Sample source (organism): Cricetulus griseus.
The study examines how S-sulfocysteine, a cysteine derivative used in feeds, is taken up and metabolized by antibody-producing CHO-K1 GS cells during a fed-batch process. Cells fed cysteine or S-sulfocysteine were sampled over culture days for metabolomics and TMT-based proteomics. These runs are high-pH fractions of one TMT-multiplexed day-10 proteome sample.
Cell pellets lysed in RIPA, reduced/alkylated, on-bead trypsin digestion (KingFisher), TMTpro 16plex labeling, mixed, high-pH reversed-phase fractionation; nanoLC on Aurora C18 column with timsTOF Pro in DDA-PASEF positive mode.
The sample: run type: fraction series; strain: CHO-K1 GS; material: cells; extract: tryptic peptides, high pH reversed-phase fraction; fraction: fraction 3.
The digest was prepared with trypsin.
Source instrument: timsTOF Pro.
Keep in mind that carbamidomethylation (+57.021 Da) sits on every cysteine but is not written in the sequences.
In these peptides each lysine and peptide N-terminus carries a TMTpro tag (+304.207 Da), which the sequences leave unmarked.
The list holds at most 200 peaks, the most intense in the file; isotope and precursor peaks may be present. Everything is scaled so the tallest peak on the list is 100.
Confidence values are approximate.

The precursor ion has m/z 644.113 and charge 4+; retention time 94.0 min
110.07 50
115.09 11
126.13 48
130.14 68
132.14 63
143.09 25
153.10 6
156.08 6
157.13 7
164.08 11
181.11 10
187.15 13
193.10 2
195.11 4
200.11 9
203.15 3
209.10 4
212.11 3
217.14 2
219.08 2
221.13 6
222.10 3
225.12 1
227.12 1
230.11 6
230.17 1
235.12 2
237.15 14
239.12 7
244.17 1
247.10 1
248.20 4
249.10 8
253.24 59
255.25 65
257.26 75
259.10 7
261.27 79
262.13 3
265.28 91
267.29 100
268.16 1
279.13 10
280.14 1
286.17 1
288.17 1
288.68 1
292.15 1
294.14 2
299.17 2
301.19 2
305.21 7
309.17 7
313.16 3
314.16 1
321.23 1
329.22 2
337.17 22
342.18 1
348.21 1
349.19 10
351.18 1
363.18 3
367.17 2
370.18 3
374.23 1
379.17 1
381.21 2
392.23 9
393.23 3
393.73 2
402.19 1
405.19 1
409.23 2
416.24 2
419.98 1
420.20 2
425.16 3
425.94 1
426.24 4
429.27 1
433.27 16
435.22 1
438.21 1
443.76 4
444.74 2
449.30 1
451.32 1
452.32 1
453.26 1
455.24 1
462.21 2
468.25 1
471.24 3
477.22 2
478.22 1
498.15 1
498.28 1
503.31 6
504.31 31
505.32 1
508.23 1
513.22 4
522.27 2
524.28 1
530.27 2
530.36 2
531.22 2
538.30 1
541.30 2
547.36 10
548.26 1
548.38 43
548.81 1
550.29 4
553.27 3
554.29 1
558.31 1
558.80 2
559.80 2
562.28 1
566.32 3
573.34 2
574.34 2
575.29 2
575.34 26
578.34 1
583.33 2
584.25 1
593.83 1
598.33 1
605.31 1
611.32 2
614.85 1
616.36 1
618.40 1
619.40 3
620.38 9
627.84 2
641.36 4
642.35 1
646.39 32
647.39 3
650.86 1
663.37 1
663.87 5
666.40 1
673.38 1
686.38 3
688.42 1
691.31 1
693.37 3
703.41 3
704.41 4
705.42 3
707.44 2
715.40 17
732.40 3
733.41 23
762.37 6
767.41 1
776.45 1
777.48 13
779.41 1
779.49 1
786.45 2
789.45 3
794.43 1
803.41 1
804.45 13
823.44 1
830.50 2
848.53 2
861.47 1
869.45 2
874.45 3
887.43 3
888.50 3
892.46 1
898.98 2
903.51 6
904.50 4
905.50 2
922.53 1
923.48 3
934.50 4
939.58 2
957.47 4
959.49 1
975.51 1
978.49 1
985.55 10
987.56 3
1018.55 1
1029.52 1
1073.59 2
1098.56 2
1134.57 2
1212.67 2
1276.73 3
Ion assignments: 451.32 -> y1 | 548.38 -> y2 | 619.40 -> y3 | 777.48 -> y5 | 663.87 -> y11 2+ | 433.27 -> b1 | 504.31 -> b2 | 575.34 -> b3 | 646.39 -> b4 | 733.41 -> b5 | 804.45 -> b6 | 898.98 -> b16 2+ | 934.50 -> b17 2+ | 530.36 -> y2-H2O | 688.42 -> y4-H2O | 830.50 -> y6-H2O | 416.24 -> y6-NH3 2+ | 548.81 -> y8-NH3 2+ | 558.31 -> b3-NH3 | 715.40 -> b5-H2O | 786.45 -> b6-H2O | 547.36 -> a3 | 705.42 -> a5 | 230.11 -> internal AAS | 280.14 -> internal HAA | 286.17 -> internal TIA | 342.18 -> internal AAAQ | 367.17 -> internal HAAS | 110.07 -> Imm-H | 305.21 -> cleaved tag | 126.13 -> reporter ion | 130.14 -> reporter ion | 132.14 -> reporter ion | 505.32 -> b2 isotope | 647.39 -> b4 isotope
Best match: QAAASATQTIAAAQHAASAPK
ID confidence: 99%
Modifications: only the fixed ones
Chemical formula: C98[13C]14H187N29[15N]4O35
Calculated mass: 2572.4218 Da
Intensity explained: 35%
Bonds covered: 12 of 20
Order taken from the database: T7-I10, A11-A16